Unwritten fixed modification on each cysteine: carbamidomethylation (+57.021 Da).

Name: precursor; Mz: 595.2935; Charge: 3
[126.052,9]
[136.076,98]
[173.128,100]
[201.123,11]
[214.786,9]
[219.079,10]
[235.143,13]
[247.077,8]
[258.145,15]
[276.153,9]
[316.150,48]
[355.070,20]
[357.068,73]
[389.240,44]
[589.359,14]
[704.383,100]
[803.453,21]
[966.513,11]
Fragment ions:
immonium Y: 136.08
a2: 173.13
b2: 201.12
internal-DM-CO: 219.08
internal-DM: 247.08
y2-H2O: 258.15
y2: 276.15
b3: 316.15
y3: 389.24
y5: 589.36
y6: 704.38
y7: 803.45
y8: 966.51
Peptide matches:
1. SLDMIEEYVDSILEK: firm
Molecular formula: C78H126N16O29S
Calculated monoisotopic mass: 1782.8597 Da
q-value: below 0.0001
Protein match: Agmatinase (speB, P70999)
Protein positions: 87-101
Protein's organism: Bacillus subtilis

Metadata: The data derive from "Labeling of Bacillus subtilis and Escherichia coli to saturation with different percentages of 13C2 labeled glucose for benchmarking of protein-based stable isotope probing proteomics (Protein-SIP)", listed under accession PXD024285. The study's record names Escherichia coli and Bacillus subtilis subsp. subtilis 6051-HGW. Experimental condition: strain: ATCC 6051; material: cells; medium: Bacillus minimal medium with glucose; treatment: glucose-2-13C labeling; dose: 0% 13C2 glucose (natural abundance). The peptides result from digestion with trypsin. Acquisition details: instrument Q Exactive Plus, fragmentation HCD.